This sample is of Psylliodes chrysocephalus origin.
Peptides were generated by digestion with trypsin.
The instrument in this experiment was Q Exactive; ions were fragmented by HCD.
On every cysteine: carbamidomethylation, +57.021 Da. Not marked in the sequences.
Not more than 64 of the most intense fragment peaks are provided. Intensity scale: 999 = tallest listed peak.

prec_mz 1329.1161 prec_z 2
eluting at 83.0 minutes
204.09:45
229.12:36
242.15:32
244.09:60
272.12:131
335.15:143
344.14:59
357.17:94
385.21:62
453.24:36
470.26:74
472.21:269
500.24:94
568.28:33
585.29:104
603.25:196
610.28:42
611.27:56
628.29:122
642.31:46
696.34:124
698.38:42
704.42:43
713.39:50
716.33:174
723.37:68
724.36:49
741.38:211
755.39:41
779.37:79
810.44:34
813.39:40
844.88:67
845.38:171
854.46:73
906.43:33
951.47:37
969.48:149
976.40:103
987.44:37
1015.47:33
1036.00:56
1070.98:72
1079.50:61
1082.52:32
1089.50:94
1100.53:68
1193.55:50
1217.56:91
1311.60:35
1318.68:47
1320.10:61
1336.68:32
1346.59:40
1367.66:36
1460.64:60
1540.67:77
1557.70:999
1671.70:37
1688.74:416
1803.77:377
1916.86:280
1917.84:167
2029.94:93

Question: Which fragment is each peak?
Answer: 229.12 internal DL | 242.15 internal QL | 244.09 internal DQ | 272.12 b3 | 335.15 y2 | 344.14 internal DLD | 385.21 b4 | 470.26 internal LDQL | 472.21 y3 | 500.24 b5 | 603.25 y4 | 610.28 b6-H2O | 611.27 b6-NH3 | 628.29 b6 | 713.39 a7 | 716.33 y5 | 723.37 b7-H2O | 724.36 b7-NH3 | 741.38 b7 | 844.88 y13++ | 845.38 y6 | 854.46 b8 | 951.47 b9-H2O | 969.48 b9 | 976.40 y7 | 1015.47 y16++ | 1070.98 y17-NH3++ | 1079.50 y17++ | 1082.52 b10-H2O | 1089.50 y8 | 1100.53 b10 | 1193.55 y19++ | 1217.56 y9 | 1320.10 prec-H2O++ | 1346.59 y10 | 1460.64 y11 | 1540.67 y12-NH3 | 1557.70 y12 | 1671.70 y13-NH3 | 1688.74 y13 | 1803.77 y14 | 1916.86 y15 | 2029.94 y16

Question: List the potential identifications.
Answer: GVDLDQLLDMPNEQLMELMHCR, firm

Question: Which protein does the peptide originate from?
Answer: 40S ribosomal protein S15 (PSYICH_LOCUS1967, A0A9P0G803), residues 22 to 43.

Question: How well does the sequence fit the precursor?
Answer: Theory gives m/z 1329.1132; the error is then +2.2 ppm.